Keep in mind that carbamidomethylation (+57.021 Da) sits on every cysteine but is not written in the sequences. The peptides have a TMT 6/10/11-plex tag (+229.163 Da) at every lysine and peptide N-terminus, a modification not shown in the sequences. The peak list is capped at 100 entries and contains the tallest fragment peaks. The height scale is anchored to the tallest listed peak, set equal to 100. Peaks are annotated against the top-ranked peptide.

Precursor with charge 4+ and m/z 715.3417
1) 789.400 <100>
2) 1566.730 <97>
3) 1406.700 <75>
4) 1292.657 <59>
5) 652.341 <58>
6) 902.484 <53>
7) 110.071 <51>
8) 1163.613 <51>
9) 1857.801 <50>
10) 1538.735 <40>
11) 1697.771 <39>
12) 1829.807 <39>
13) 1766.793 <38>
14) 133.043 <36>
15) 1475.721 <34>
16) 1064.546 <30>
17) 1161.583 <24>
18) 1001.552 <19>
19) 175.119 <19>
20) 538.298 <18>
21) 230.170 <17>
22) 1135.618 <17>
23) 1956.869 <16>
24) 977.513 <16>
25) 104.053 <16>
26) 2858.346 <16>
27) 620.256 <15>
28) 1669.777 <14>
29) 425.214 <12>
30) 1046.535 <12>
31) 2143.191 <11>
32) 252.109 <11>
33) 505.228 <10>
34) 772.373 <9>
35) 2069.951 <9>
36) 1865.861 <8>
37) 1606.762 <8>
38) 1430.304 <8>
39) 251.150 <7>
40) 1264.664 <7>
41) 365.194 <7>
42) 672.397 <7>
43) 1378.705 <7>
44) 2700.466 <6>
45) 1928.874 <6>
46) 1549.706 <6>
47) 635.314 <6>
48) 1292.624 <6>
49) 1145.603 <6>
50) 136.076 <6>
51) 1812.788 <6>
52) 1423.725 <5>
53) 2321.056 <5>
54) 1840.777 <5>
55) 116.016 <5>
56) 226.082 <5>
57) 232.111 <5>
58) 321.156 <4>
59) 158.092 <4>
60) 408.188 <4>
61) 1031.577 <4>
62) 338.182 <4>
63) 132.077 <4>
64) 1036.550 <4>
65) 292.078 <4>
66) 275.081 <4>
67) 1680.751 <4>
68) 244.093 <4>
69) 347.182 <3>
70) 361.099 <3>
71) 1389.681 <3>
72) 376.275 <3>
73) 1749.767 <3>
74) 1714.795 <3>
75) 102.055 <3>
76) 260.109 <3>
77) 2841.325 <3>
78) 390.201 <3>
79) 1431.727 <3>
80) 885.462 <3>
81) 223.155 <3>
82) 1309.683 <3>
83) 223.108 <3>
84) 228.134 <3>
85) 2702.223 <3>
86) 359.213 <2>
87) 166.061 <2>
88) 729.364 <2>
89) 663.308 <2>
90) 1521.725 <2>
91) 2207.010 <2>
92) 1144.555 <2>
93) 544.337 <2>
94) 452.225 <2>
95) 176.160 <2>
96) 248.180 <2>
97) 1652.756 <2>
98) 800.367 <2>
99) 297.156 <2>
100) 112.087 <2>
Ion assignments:
m/z 175.119: y1+ +R
m/z 338.182: y2+ +Y
m/z 425.214: y3+ +S
m/z 538.298: y4+ +L
m/z 652.341: y5+ +N
m/z 789.400: y6+ +H
m/z 902.484: y7+ +L
m/z 1001.552: y8+ +V
m/z 1161.583: y9+ +C
m/z 1292.624: y10+ +M
m/z 390.201: b1+ +C
m/z 505.228: b2+ +D
m/z 620.256: b3+ +D
m/z 977.513: b4+ +K
m/z 1064.546: b5+ +S
m/z 1163.613: b6+ +V
m/z 1292.657: b7+ +E
m/z 1406.700: b8+ +N
m/z 1566.730: b9+ +C
m/z 1697.771: b10+ +M
m/z 1857.801: b11+ +C
m/z 1956.869: b12+ +V
m/z 2069.951: b13+ +L
m/z 2207.010: b14+ +H
m/z 2321.056: b15+ +N
m/z 158.092: y1-NH3+
m/z 321.156: y2-NH3+
m/z 408.188: y3-NH3+
m/z 635.314: y5-NH3+
m/z 772.373: y6-NH3+
m/z 885.462: y7-NH3+
m/z 1144.555: y9-NH3+
m/z 1046.535: b5-H2O+
m/z 1145.603: b6-H2O+
m/z 1389.681: b8-NH3+
m/z 1549.706: b9-NH3+
m/z 1680.751: b10-NH3+
m/z 1840.777: b11-NH3+
m/z 1036.550: a5+
m/z 1135.618: a6+
m/z 1264.664: a7+
m/z 1378.705: a8+
m/z 1538.735: a9+
m/z 1669.777: a10+
m/z 1829.807: a11+
m/z 1928.874: a12+
m/z 2858.346: parent+
m/z 223.155: internal-LH-CO
m/z 226.082: internal-EN-H2O
m/z 228.134: internal-NL
m/z 244.093: internal-EN
m/z 251.150: internal-LH
m/z 252.109: internal-HN
m/z 275.081: internal-NC
m/z 292.078: internal-CM
m/z 365.194: internal-LHN
m/z 452.225: internal-HNLS
m/z 102.055: immonium E
m/z 104.053: immonium M
m/z 110.071: immonium H
m/z 112.087: immonium R-NH3
m/z 133.043: immonium C(cam)
m/z 136.076: immonium Y
m/z 230.170: cleaved tag
Call: CDDKSVENCMCVLHNLSYR
How sure: firm
Modified residues: only the fixed ones
Calculated mass: 2857.3385 Da
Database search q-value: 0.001
Protein's organism: Homo sapiens

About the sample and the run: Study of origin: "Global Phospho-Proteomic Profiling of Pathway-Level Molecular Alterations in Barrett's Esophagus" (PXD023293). The sample comes from Homo sapiens. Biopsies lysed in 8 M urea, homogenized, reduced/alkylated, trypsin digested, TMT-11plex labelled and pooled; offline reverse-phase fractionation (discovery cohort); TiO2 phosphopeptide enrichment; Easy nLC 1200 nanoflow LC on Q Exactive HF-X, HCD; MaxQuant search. Conditions of this sample: material: esophageal biopsy; multiplexed: Barrett's esophagus, paired adjacent normal and non-Barrett's control biopsies. The digestion used trypsin. Measurements were performed with Q Exactive HF-X as the instrument. Multiply charged fragments may be listed at their singly charged m/z, since the data were charge-deconvoluted.